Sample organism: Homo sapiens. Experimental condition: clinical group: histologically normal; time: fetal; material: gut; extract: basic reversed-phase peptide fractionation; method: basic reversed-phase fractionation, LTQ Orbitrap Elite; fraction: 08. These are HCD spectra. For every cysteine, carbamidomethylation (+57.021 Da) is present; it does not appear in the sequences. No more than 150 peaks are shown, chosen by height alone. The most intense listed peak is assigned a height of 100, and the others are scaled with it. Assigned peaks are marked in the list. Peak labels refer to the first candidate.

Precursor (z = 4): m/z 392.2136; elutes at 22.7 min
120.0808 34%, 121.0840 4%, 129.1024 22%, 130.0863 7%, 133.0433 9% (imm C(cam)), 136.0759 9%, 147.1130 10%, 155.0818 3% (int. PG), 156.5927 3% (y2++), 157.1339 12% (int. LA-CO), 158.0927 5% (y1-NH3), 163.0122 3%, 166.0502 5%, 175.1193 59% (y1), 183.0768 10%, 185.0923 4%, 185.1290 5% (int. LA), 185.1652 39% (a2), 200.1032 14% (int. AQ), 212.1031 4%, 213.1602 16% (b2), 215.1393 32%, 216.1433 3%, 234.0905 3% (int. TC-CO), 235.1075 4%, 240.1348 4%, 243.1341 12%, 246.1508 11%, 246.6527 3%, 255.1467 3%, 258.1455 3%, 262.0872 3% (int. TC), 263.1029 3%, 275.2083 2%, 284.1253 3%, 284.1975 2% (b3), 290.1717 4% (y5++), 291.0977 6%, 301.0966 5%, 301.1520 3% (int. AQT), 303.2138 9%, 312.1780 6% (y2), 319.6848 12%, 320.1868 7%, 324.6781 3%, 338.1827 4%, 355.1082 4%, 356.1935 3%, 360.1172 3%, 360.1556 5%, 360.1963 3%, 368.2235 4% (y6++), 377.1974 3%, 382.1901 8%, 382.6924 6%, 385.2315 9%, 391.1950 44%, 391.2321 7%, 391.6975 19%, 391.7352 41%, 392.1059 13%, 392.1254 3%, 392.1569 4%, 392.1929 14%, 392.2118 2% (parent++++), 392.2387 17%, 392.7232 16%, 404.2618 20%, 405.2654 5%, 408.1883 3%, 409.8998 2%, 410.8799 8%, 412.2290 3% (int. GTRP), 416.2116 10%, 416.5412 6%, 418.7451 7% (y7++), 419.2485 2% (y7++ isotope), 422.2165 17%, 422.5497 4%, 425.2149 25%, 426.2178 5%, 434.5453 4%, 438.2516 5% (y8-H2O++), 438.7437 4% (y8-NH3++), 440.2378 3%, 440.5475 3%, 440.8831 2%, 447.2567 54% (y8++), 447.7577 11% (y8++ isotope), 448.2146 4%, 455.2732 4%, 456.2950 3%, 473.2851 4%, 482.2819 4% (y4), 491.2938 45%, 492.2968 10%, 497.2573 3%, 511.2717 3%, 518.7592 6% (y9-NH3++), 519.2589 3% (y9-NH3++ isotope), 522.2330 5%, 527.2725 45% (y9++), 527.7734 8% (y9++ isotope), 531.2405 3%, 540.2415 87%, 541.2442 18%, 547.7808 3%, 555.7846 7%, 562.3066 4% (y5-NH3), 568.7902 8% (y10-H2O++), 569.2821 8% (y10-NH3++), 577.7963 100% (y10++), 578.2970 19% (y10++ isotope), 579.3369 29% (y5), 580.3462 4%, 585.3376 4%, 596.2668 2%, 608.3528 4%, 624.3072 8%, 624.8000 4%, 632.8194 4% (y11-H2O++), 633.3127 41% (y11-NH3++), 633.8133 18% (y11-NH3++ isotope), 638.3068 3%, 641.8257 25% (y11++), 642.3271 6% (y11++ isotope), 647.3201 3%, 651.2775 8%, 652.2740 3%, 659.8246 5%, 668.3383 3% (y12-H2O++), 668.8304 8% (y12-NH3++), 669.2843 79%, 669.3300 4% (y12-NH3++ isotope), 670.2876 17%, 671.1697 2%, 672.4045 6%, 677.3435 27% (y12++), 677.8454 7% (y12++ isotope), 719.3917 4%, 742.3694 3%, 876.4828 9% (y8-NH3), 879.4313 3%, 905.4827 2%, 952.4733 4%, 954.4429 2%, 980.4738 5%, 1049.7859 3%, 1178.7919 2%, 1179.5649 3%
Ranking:
  VLAQTCGTRPGLHR (99%)
Modified residues: only the fixed ones
Monoisotopic mass: 1564.8256 Da
Backbone bonds with an ion: 11 of 13
Species: Homo sapiens
Measured neutral mass: 1564.825 Da
Stretches of unproven order: V1-L2, G11-L12